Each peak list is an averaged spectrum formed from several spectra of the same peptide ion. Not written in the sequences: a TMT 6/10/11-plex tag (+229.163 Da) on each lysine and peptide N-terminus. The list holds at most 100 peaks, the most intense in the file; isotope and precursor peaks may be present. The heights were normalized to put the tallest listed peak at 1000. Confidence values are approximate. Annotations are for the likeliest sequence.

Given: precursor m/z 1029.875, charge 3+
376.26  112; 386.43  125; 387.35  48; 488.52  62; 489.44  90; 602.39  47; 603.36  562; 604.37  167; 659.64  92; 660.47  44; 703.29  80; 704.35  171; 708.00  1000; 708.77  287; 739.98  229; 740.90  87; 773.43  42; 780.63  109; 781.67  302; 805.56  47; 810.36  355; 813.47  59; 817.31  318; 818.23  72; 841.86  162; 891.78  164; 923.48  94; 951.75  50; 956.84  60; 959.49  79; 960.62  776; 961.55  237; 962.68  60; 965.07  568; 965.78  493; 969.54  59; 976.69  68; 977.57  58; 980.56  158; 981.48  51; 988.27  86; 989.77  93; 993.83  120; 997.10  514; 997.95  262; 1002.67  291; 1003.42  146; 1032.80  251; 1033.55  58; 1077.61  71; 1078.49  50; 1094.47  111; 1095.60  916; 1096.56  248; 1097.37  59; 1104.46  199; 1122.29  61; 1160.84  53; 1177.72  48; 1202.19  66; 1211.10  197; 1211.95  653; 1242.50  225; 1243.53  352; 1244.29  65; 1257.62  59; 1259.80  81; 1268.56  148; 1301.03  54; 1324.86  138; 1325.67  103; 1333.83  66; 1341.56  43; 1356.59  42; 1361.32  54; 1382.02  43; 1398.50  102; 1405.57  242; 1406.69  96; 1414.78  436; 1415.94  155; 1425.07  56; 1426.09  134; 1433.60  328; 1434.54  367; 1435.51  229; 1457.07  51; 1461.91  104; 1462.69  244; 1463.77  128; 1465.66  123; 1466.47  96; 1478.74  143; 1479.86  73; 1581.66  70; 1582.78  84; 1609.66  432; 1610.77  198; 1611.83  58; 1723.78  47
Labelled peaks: 376.26 [y1], 489.44 [y2], 780.63 [y4], 1478.74 [y8], 739.98 [y8^2], 813.47 [y9^2], 841.86 [y10^2], 923.48 [y11^2], 997.10 [y12^2], 1243.53 [y16^2], 603.36 [b4], 704.35 [b5], 817.31 [b6], 980.56 [b7], 1095.60 [b8], 1242.50 [b9], 1405.57 [b10], 703.29 [b10^2], 1462.69 [b11], 1609.66 [b12], 805.56 [b12^2], 1032.80 [b14^2], 1356.59 [b19^2], 1461.91 [y8-NH3], 1077.61 [b8-H2O], 604.37 [b4+i], 818.23 [b6+i], 981.48 [b7+i], 1096.56 [b8+i], 1406.69 [b10+i], 1463.77 [b11+i], 1479.86 [y8+i], 1610.77 [b12+i]
Best candidate: GSNDTIYDFYGFPKPM(ox)YQLK
Certainty: 99%
Chemical formula: C136[13C]12H218N27[15N]3O39S
Theoretical neutral mass: 3086.6032 Da
Bonds covered: 13 of 19

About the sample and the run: This one is from Zea mays. Fragment ions were generated by CID. Fragment m/z values are accurate only to about 0.5.